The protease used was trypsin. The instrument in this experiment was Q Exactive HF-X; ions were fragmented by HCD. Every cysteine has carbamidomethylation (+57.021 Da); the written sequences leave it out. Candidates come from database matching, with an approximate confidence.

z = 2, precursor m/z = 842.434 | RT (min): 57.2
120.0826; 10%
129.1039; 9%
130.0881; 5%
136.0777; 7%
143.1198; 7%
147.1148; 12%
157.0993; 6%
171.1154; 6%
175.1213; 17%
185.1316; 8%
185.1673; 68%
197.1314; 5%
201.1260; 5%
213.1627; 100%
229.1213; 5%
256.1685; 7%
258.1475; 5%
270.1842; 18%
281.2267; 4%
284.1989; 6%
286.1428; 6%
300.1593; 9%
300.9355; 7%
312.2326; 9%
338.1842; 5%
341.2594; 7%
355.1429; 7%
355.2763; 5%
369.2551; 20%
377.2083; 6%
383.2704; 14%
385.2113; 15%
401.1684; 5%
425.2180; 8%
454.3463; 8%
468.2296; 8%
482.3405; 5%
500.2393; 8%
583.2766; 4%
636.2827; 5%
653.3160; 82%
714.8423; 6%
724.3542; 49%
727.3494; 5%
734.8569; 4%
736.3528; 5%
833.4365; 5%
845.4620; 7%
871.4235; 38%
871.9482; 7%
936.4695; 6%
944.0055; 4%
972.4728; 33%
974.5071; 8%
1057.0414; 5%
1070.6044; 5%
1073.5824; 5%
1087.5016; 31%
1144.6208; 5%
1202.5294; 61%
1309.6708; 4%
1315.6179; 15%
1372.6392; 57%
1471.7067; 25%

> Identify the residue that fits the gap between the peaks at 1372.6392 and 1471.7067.
A residue mass of 99.0684, that of valine (V), matches the observed gap of 99.0675.

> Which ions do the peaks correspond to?
mz,ion
175.1213,y1 +R
338.1842,y2 +Y
425.2180,y3 +S
653.3160,y5 +PM
724.3542,y6 +A
871.4235,y7 +F
972.4728,y8 +T
1087.5016,y9 +D
1202.5294,y10 +D
1315.6179,y11 +L
1372.6392,y12 +G
1471.7067,y13 +V
736.3528,y13²⁺
213.1627,b2 +LV
312.2326,b3 +V
369.2551,b4 +G
482.3405,b5 +L
727.3494,y13-H2O²⁺
185.1673,a2
341.2594,a4
454.3463,a5
833.4365,prec-H2O²⁺
129.1039,VG-CO internal
143.1198,GL-CO internal
157.0993,VG internal
171.1154,GL internal
201.1260,LD-CO internal
229.1213,LD internal
256.1685,VVG internal
270.1842,VGL internal
286.1428,GLD internal
385.2113,VGLD internal
120.0826,imm(F)
136.0777,imm(Y)

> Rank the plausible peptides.
LVVGLDDTFAPMSYR
Posterior probability: 0.99
Lower-ranked matches: -

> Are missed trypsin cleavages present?
No.

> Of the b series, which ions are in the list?
b2, b3, b4 and b5.

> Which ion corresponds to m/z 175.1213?
m/z 175.1213, ion y1, the last residue (R), charge 1+.

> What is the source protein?
Amino acid ABC transporter substrate-binding protein (MX635_05040, A0AAW8R7W0, Carnobacterium divergens), residues 43 to 57 (other genes whose proteins hold it: 2).